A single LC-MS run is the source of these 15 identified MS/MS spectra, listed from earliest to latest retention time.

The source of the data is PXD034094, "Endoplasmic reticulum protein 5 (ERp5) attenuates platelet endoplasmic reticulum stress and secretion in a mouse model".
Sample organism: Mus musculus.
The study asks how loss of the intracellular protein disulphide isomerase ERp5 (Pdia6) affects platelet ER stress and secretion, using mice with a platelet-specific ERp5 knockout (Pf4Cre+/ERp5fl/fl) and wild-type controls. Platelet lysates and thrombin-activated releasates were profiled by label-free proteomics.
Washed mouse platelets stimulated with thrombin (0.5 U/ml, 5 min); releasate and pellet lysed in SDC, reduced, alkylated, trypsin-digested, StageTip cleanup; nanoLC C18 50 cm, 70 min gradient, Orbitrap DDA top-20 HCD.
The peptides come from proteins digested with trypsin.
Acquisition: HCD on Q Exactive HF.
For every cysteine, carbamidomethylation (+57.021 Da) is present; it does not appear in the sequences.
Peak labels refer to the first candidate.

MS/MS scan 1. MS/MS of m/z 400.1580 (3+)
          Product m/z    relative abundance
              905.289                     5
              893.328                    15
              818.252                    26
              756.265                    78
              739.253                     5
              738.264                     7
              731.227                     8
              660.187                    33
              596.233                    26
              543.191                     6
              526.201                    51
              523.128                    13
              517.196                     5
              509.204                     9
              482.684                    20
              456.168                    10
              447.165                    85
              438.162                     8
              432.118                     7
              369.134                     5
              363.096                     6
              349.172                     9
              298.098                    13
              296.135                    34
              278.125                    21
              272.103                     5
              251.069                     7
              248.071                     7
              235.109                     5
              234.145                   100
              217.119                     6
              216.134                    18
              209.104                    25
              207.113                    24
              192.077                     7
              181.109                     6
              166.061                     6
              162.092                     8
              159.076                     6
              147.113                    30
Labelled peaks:
* 147.113 = y1
* 159.076 = int(SA)
* 181.109 = int(AH-CO)
* 207.113 = a2
* 209.104 = int(AH)
* 216.134 = y2-H2O
* 217.119 = y2-NH3
* 234.145 = y2
* 235.109 = b2
* 248.071 = int(CS)
* 278.125 = int(SAH-H2O)
* 296.135 = int(SAH)
* 298.098 = int(HC)
* 349.172 = y3
* 363.096 = int(SCD)
* 369.134 = int(AHC)
* 438.162 = y7-H2O^2
* 447.165 = y7^2
* 456.168 = int(SAHC)
* 482.684 = y8^2
* 509.204 = y4
* 517.196 = y9-H2O^2
* 523.128 = int(CSCD)
* 526.201 = y9^2
* 596.233 = y5
* 756.265 = y6
* 893.328 = y7
Potential peptides:
1. FSAHCSCDSK - 0.99
Explained intensity: 83%
Order not shown by the fragments: none

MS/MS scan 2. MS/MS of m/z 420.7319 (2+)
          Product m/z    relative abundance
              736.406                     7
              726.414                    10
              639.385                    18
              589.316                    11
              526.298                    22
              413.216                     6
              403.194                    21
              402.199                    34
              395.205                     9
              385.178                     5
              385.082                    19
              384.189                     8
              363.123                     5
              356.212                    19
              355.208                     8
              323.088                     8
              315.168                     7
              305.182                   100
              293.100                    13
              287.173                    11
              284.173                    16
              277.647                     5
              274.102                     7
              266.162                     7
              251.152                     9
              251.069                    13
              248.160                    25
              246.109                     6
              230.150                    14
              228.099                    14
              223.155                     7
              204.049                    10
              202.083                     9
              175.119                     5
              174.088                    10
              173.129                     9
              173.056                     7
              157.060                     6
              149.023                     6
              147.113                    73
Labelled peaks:
* 147.113 = y1
* 174.088 = a2
* 202.083 = b2
* 266.162 = y2-H2O
* 284.173 = y2
* 287.173 = a3
* 315.168 = b3
* 395.205 = y3-H2O
* 413.216 = y3
* 526.298 = y4
* 639.385 = y5
* 726.414 = y6
Potential peptides:
1. NSLLEHK - 0.99
Explained intensity: 33%
Order not shown by the fragments: none

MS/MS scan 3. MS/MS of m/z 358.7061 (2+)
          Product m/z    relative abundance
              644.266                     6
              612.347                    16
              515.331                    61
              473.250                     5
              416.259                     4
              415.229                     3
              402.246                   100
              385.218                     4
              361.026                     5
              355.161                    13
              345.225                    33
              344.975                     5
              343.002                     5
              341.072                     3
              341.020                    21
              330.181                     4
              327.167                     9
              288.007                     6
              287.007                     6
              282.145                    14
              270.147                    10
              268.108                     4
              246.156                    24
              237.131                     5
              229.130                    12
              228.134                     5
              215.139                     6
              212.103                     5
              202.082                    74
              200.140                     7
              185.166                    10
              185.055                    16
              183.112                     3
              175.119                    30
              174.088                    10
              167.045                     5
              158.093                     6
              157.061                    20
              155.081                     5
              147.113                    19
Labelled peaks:
* 158.093 = y1-NH3
* 174.088 = a2
* 175.119 = y1
* 185.055 = b2-NH3
* 200.140 = int(NL-CO)
* 202.082 = b2
* 228.134 = int(NL)
* 229.130 = y2-NH3
* 246.156 = y2
* 345.225 = y3
* 355.161 = b4-NH3
* 385.218 = y4-NH3
* 402.246 = y4
* 515.331 = y5
* 612.347 = y6-NH3
Potential peptides:
1. SNLGVAR - 0.99
Explained intensity: 68%
Order not shown by the fragments: S1-N2

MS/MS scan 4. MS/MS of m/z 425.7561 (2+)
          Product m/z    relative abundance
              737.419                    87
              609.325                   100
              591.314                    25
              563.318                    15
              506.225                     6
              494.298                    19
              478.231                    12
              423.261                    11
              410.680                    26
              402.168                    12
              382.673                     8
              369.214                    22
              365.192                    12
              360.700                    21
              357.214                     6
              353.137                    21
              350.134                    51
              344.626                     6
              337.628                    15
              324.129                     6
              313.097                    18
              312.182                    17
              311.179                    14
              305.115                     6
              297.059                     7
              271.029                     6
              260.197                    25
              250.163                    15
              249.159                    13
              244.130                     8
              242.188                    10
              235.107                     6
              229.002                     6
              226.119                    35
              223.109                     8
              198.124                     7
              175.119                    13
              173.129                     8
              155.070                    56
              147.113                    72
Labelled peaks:
* 147.113 = y1
* 235.107 = int(AY)
* 242.188 = b2
* 244.130 = int(KD)
* 260.197 = y2
* 350.134 = int(DAY)
* 357.214 = b3
* 360.700 = y6-NH3^2
* 369.214 = y6^2
* 423.261 = y3
* 478.231 = int(KDAY)
* 494.298 = y4
* 563.318 = a5
* 591.314 = b5
* 609.325 = y5
* 737.419 = y6
Potential peptides:
1. IKDAYIK - 0.99
Explained intensity: 59%
Order not shown by the fragments: none

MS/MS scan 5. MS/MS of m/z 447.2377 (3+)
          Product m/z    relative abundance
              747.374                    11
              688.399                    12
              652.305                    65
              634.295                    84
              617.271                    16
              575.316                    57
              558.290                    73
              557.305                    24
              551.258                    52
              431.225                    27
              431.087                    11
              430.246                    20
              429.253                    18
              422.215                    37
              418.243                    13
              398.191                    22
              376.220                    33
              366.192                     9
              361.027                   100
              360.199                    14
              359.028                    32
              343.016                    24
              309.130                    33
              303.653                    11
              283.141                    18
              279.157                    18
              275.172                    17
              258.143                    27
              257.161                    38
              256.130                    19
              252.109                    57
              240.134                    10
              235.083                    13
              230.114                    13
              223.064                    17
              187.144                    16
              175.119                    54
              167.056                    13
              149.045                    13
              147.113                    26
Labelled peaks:
* 147.113 = y1
* 230.114 = int(TQ)
* 235.083 = b2-NH3
* 252.109 = b2
* 257.161 = y2-H2O
* 258.143 = y2-NH3
* 275.172 = y2
* 279.157 = y5-H2O^2
* 309.130 = b3
* 376.220 = y3
* 422.215 = b4
* 551.258 = b5
* 557.305 = y5-H2O
* 558.290 = y5-NH3
* 575.316 = y5
* 634.295 = b6-H2O
* 652.305 = b6
* 688.399 = y6
* 747.374 = b7-H2O
Potential peptides:
1. NHGLETLQATQK - 0.99
Explained intensity: 59%
Order not shown by the fragments: N1-H2, Q8-A9

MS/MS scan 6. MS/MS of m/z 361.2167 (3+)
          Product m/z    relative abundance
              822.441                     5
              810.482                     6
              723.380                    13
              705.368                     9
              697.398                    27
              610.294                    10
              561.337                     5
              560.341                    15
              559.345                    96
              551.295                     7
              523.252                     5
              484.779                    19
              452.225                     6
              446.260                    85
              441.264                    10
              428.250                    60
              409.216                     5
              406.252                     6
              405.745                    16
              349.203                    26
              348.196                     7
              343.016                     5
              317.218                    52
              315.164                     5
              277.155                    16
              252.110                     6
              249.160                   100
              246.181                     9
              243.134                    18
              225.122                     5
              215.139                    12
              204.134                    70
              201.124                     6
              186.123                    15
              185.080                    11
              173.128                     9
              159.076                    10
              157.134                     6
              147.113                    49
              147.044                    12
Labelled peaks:
* 147.113 = y1
* 173.128 = a2
* 201.124 = b2
* 215.139 = y4-NH3^2
* 246.181 = y2
* 315.164 = int(NSL)
* 349.203 = y6^2
* 405.745 = y7^2
* 409.216 = int(SALH)
* 441.264 = y8^2
* 452.225 = int(LHNS)
* 484.779 = y9^2
* 560.341 = y5
* 697.398 = y6
* 705.368 = b7-H2O
* 723.380 = b7
* 810.482 = y7
Potential peptides:
1. LSALHNSLVK - 0.99
Explained intensity: 28%
Order not shown by the fragments: N6-S7

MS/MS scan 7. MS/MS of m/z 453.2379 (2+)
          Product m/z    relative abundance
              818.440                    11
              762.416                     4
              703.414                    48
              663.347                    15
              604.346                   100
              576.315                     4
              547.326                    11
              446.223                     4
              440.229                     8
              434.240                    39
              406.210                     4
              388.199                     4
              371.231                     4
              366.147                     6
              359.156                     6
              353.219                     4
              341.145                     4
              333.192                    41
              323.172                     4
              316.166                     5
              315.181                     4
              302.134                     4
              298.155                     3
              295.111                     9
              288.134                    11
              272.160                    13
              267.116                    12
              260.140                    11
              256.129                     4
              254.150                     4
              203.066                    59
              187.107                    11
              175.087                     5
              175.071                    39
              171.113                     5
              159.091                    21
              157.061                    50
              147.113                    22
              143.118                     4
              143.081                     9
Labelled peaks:
* 143.118 = int(GI-CO)
* 147.113 = y1
* 159.091 = imm W
* 171.113 = int(GI)
* 175.071 = a2
* 203.066 = b2
* 254.150 = int(GIT-H2O)
* 260.140 = int(TW-CO)
* 272.160 = int(GIT)
* 288.134 = int(TW)
* 302.134 = b3
* 315.181 = y2-H2O
* 316.166 = y2-NH3
* 333.192 = y2
* 341.145 = b4-H2O
* 359.156 = b4
* 371.231 = int(VGIT)
* 434.240 = y3
* 547.326 = y4
* 604.346 = y5
* 703.414 = y6
* 818.440 = y7
Potential peptides:
1. SDVGITWK - 0.99
Explained intensity: 75%
Order not shown by the fragments: none

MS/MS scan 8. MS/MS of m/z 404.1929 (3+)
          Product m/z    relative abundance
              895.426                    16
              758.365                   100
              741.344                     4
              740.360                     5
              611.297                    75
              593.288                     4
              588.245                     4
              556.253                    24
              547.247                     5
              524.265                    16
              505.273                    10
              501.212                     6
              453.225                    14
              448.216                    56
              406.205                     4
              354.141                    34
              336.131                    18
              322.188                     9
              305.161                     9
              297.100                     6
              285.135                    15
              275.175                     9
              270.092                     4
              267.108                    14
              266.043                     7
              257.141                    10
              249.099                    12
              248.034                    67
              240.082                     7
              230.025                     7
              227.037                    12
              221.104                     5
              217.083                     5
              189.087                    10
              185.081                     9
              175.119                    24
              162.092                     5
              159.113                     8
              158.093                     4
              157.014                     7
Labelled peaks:
* 158.093 = y1-NH3
* 159.113 = a2
* 175.119 = y1
* 189.087 = int(SE-CO)
* 217.083 = int(SE)
* 249.099 = int(EH-H2O)
* 257.141 = int(HF-CO)
* 267.108 = int(EH)
* 285.135 = int(HF)
* 305.161 = y2-NH3
* 322.188 = y2
* 336.131 = int(SEH-H2O)
* 354.141 = int(SEH)
* 448.216 = y7^2
* 453.225 = y3
* 501.212 = int(SEHF)
* 524.265 = y4
* 547.247 = y9-H2O^2
* 556.253 = y9^2
* 593.288 = y5-H2O
* 611.297 = y5
* 740.360 = y6-H2O
* 741.344 = y6-NH3
* 758.365 = y6
* 895.426 = y7
Potential peptides:
1. VSEHFSAMFR - 0.99
Explained intensity: 75%
Order not shown by the fragments: S2-E3

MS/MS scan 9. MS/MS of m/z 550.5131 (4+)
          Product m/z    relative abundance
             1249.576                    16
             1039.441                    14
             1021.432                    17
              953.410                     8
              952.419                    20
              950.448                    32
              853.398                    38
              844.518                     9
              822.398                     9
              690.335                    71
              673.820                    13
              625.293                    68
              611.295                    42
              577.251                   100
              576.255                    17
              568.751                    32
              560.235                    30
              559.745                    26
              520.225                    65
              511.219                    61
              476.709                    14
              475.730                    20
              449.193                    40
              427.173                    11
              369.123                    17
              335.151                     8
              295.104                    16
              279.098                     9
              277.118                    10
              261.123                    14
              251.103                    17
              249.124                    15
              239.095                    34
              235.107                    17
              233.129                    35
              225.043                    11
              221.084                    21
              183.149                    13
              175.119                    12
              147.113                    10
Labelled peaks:
* 175.119 = y1
* 233.129 = int(PY-CO)
* 249.124 = a2
* 261.123 = int(PY)
* 277.118 = b2
* 335.151 = y2
* 427.173 = b7^2
* 449.193 = y3
* 475.730 = y7^2
* 476.709 = b8^2
* 511.219 = b9-H2O^2
* 520.225 = b9^2
* 559.745 = b10-H2O^2
* 568.751 = b10^2
* 577.251 = y4
* 625.293 = b11^2
* 673.820 = b12^2
* 690.335 = y5
* 853.398 = y6
* 950.448 = y7
* 1021.432 = b9-H2O
* 1039.441 = b9
* 1249.576 = b11
Potential peptides:
1. FEACHHAVSPLPYLQNCR - 0.99
Explained intensity: 71%
Order not shown by the fragments: F1-E2, A3-A7

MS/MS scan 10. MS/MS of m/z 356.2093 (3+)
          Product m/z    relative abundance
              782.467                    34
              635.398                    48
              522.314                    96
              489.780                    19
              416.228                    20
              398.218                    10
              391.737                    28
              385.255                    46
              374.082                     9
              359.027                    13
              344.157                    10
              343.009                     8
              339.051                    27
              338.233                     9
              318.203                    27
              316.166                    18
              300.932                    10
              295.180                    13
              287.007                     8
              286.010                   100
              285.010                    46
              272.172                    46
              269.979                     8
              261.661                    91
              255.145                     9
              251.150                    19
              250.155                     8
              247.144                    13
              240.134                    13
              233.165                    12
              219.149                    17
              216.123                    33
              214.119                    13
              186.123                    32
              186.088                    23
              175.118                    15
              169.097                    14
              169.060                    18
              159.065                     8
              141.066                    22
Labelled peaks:
* 169.060 = b2-NH3
* 175.118 = y1
* 186.088 = b2
* 186.123 = int(NV-CO)
* 214.119 = int(NV)
* 219.149 = int(VF-CO)
* 247.144 = int(VF)
* 251.150 = int(IH)
* 255.145 = y2-NH3
* 261.661 = y4^2
* 272.172 = y2
* 318.203 = y5^2
* 385.255 = y3
* 391.737 = y6^2
* 398.218 = int(FIH)
* 489.780 = y8-NH3^2
* 522.314 = y4
* 635.398 = y5
* 782.467 = y6
Potential peptides:
1. ANVFIHLPR - 0.99
Explained intensity: 60%
Order not shown by the fragments: A1-N2

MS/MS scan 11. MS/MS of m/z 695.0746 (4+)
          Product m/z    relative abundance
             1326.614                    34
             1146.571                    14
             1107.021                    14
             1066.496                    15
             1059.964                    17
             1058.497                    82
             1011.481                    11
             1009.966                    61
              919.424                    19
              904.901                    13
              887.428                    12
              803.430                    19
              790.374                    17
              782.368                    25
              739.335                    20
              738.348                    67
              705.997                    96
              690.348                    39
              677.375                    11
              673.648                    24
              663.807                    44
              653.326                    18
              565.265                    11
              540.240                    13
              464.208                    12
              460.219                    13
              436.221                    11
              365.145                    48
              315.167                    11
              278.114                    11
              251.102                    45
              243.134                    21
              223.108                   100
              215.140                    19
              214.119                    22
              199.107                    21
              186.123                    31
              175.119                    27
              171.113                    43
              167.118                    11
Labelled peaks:
* 171.113 = int(TP-CO)
* 175.119 = y1
* 186.123 = int(NV-CO)
* 199.107 = int(TP)
* 214.119 = int(NV)
* 215.140 = int(IE-CO)
* 223.108 = a2
* 243.134 = int(IE)
* 251.102 = b2
* 278.114 = int(YN)
* 315.167 = int(NVT)
* 365.145 = b3
* 436.221 = a4
* 460.219 = y7^2
* 464.208 = b4
* 540.240 = y4
* 565.265 = b5
* 653.326 = y5
* 663.807 = y10^2
* 673.648 = y16^3
* 705.997 = y17^3
* 738.348 = y18^3
* 782.368 = y6
* 904.901 = y14^2
* 919.424 = y7
* 1009.966 = y16^2
* 1058.497 = y17^2
* 1066.496 = y8
* 1107.021 = y18^2
* 1326.614 = y10
Potential peptides:
1. SYNVTPPPIEESHPYFHEIYSDR - 0.99
Explained intensity: 85%
Order not shown by the fragments: S1-Y2, P8-I9, E10-H13, P14-Y15, Y20-D22

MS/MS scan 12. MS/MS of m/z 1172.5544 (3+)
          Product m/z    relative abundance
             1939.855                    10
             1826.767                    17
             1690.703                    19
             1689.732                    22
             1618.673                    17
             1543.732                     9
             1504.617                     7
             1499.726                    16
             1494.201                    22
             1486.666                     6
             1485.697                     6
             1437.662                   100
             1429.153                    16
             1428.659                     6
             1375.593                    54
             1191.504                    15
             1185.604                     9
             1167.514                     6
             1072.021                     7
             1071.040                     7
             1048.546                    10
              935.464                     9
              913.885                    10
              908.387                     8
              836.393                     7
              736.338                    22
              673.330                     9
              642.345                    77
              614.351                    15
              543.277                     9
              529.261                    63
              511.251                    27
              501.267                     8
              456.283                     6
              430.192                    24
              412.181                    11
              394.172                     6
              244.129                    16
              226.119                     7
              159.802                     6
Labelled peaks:
* 244.129 = int(DK)
* 412.181 = b4-H2O
* 430.192 = b4
* 456.283 = int(DKVL)
* 501.267 = a5
* 511.251 = b5-H2O
* 529.261 = b5
* 614.351 = a6
* 642.345 = b6
* 673.330 = int(PGQQYV)
* 736.338 = y6
* 908.387 = y8
* 913.885 = y17^2
* 1071.040 = b19^2
* 1191.504 = y11
* 1375.593 = y13
* 1428.659 = y26-H2O^2
* 1429.153 = y26-NH3^2
* 1437.662 = y26^2
* 1485.697 = y27-NH3^2
* 1494.201 = y27^2
* 1543.732 = y28^2
* 1618.673 = y15
* 1826.767 = y17
* 1939.855 = y18
Potential peptides:
1. ADDKVLPGQQYVYVLHANEPSPGEGDSNCVTR - 0.90
Explained intensity: 80%
Order not shown by the fragments: A1-K4, P7-V14, H16-A17, N18-E19, P20-S21, P22-E24, G25-D26, S27-R32

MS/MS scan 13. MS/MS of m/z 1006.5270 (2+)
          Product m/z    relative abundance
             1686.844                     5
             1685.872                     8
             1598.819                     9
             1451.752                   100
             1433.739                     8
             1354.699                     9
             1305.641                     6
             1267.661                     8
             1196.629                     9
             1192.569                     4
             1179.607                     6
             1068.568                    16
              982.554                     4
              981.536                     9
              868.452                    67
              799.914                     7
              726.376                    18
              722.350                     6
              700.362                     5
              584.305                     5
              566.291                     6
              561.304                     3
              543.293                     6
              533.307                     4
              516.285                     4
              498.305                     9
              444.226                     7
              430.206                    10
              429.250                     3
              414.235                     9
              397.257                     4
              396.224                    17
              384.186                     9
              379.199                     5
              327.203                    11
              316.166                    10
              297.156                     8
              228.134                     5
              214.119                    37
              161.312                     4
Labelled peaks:
* 214.119 = b2
* 228.134 = int(NL)
* 327.203 = b3
* 384.186 = int(PSAQ)
* 396.224 = b4-H2O
* 397.257 = y3
* 414.235 = b4
* 498.305 = y4
* 533.307 = a5
* 543.293 = b5-H2O
* 561.304 = b5
* 584.305 = int(PSAQSL)
* 700.362 = y6
* 726.376 = y14^2
* 799.914 = y15^2
* 868.452 = y8
* 981.536 = y9
* 1068.568 = y10
* 1179.607 = y11-NH3
* 1196.629 = y11
* 1267.661 = y12
* 1354.699 = y13
* 1433.739 = y14-H2O
* 1451.752 = y14
* 1598.819 = y15
Potential peptides:
1. VNLSFPSAQSLPASDTHLK - 0.99
Explained intensity: 81%
Order not shown by the fragments: V1-N2, P12-A13, S14-D15, H17-K19

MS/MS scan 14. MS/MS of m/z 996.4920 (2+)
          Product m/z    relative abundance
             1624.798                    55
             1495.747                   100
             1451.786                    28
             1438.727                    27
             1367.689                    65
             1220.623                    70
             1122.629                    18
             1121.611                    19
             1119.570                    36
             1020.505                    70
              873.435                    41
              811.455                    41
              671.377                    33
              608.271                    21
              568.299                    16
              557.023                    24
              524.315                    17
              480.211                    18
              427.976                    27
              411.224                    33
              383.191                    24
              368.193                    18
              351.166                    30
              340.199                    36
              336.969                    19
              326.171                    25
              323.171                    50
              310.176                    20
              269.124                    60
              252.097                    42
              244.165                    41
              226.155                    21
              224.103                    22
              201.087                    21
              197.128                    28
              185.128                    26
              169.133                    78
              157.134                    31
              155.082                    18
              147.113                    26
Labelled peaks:
* 147.113 = y1
* 155.082 = int(GP)
* 169.133 = int(PV-CO)
* 197.128 = int(PV)
* 252.097 = b3-NH3
* 269.124 = b3
* 310.176 = y2
* 326.171 = int(PVE)
* 340.199 = a4
* 351.166 = b4-NH3
* 368.193 = b4
* 383.191 = int(GPVE)
* 411.224 = y3
* 480.211 = b5-NH3
* 608.271 = b7-NH3
* 671.377 = y5
* 873.435 = y7
* 1020.505 = y8
* 1119.570 = y9
* 1220.623 = y10
* 1367.689 = y11
* 1438.727 = y12
* 1495.747 = y13
* 1624.798 = y14
Potential peptides:
1. NGPVEGAFTVFSDFLTYK - 0.99
Explained intensity: 70%
Order not shown by the fragments: N1-P3, S12-D13, F14-L15

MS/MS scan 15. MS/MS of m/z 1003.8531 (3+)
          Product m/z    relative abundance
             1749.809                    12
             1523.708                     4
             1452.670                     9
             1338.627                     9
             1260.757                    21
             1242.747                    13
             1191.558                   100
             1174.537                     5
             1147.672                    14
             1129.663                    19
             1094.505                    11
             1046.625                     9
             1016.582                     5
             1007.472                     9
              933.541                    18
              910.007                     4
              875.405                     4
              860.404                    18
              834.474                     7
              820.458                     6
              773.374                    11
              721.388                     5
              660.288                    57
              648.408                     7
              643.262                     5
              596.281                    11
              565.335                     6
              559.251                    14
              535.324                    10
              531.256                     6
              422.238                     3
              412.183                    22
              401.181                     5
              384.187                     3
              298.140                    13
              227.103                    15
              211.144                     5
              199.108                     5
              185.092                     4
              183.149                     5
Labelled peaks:
* 183.149 = a2
* 185.092 = int(PS)
* 199.108 = int(PE-CO)
* 211.144 = b2
* 227.103 = int(PE)
* 298.140 = int(PEA)
* 412.183 = int(PEAN)
* 422.238 = int(PPLN)
* 535.324 = b5
* 559.251 = int(PEANF)
* 596.281 = y10^2
* 643.262 = y5-NH3
* 648.408 = b6
* 660.288 = y5
* 773.374 = y6
* 834.474 = b8
* 860.404 = y7
* 875.405 = y15^2
* 933.541 = b9
* 1007.472 = y8
* 1046.625 = b10
* 1094.505 = y9
* 1129.663 = b11-H2O
* 1147.672 = b11
* 1174.537 = y10-NH3
* 1191.558 = y10
* 1242.747 = b12-H2O
* 1260.757 = b12
* 1338.627 = y11
* 1452.670 = y12
* 1523.708 = y13
* 1749.809 = y15
Potential peptides:
1. LPPLNIGEVLTLPEANFPSFSLPNCNR - 0.99
Explained intensity: 92%
Order not shown by the fragments: L1-P2, P3-N5, G7-E8, P13-E14, P23-R27